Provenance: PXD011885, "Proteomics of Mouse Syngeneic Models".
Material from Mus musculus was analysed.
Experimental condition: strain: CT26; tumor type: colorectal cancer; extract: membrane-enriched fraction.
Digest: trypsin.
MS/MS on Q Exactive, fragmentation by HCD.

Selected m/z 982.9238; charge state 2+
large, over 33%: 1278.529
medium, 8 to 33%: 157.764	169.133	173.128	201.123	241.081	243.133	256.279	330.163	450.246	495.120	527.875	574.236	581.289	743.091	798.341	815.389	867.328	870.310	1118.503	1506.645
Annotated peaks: 450.246 y3 +FQR | 581.289 y4 +M | 815.389 y6 +SF | 1118.503 y9 +SDT | 1278.529 y10 +C[+57.0215] | 1506.645 y12 +DI | 201.123 b2 +SL | 330.163 b3 +E | 574.236 b5 +ED | 173.128 a2 | 243.133 internal LE
Suggested sequence: SLEEDIC[+57.0215]SDTSFMFQR
Estimated confidence: very strong
Formula: C82H125N21O31S2
Calculated mass: 1963.8292 Da
Precursor mass error: +2.0 ppm
Explained intensity: 69%
Backbone bonds with an ion: 9 of 15
Precursor neutral mass: 1963.833 Da